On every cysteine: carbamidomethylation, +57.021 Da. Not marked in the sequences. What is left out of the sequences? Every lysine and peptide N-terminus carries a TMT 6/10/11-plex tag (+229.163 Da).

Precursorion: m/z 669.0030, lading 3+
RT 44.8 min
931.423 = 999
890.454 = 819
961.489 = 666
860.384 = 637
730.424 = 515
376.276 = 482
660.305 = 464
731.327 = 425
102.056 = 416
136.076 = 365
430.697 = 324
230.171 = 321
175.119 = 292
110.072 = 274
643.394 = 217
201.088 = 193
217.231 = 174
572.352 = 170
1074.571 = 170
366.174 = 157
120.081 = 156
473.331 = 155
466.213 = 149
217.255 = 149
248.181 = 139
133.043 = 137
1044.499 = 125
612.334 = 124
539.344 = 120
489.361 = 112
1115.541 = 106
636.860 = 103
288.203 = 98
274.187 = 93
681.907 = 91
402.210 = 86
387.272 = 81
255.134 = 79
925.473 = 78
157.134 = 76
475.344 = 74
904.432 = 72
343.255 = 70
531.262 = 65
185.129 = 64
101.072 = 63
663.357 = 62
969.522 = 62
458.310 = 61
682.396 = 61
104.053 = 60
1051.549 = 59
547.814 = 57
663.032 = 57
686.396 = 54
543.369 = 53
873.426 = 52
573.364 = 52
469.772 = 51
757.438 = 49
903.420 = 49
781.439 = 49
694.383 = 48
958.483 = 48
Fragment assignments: 102.056 [imm. E]; 133.043 [imm. C(cam)]; 157.134 [internal-AL-CO]; 175.119 [y1]; 185.129 [internal-AL]; 201.088 [internal-EA]; 230.171 [whole tag]; 274.187 [y2]; 387.272 [y3]; 458.310 [y4]; 531.262 [b3]; 572.352 [y5]; 643.394 [y6]; 660.305 [b4]; 730.424 [y7]; 860.384 [b6]; 873.426 [y8-NH3]; 890.454 [y8]; 931.423 [b7]; 961.489 [y9]; 1044.499 [b8]; 1074.571 [y10]; 1115.541 [b9]
ID: GDEEAEALACSANALVR
How sure: confident
Alternative assignments: n/a
Mods: only the fixed ones; Error: +4.3 ppm; Intensity explained: 57%; Species: Rattus norvegicus; Residues the ladder does not order: G1-E3, A5-E6

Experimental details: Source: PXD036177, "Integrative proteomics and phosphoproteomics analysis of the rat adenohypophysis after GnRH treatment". This one is from Rattus norvegicus. Conditions of this sample: material: adenohypophysis; multiplexed conditions: negative control and GnRH (gonadorelin) treated. The peptides come from proteins digested with trypsin. Data were collected with HCD fragmentation on Q Exactive HF.